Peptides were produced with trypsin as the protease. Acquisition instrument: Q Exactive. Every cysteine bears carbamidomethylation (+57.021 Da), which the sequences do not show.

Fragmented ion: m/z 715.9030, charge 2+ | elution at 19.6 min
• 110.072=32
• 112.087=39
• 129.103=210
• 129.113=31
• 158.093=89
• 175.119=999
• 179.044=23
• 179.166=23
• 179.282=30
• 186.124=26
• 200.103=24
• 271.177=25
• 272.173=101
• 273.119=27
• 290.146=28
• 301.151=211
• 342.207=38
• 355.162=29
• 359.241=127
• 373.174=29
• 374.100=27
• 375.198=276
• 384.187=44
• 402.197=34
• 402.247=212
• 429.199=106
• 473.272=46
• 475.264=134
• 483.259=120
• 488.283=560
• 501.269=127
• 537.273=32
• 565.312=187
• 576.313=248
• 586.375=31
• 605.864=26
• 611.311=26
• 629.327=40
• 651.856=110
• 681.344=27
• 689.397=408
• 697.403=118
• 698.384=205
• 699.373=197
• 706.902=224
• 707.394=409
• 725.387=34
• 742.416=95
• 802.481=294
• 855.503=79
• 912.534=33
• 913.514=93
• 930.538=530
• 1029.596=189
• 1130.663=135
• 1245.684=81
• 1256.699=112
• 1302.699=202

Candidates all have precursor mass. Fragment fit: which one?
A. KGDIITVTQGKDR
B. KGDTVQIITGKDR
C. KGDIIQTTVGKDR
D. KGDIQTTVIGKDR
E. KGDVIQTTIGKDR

(B)
Tally of matched b and y ions: 10 for A, 20 for B, 10 for C, 10 for D and 12 for E.

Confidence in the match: 99%
Peak annotations: 175.119 -> y1 | 290.146 -> y2 | 475.264 -> y4 | 576.313 -> y5 | 689.397 -> y6 | 802.481 -> y7 | 930.538 -> y8 | 1029.596 -> y9 | 1130.663 -> y10 | 1245.684 -> y11 | 1302.699 -> y12 | 651.856 -> y12++ | 186.124 -> b2 | 301.151 -> b3 | 402.197 -> b4 | 501.269 -> b5 | 629.327 -> b6 | 742.416 -> b7 | 855.503 -> b8 | 1256.699 -> b12 | 158.093 -> y1-NH3 | 273.119 -> y2-NH3 | 912.534 -> y8-H2O | 913.514 -> y8-NH3 | 384.187 -> b4-H2O | 483.259 -> b5-H2O | 611.311 -> b6-H2O | 725.387 -> b7-NH3 | 473.272 -> a5 | 706.902 -> parent-H2O++ | 707.394 -> parent-NH3++ | 373.174 -> int(GDTV) | 112.087 -> R-NH3 immonium | 129.113 -> R immonium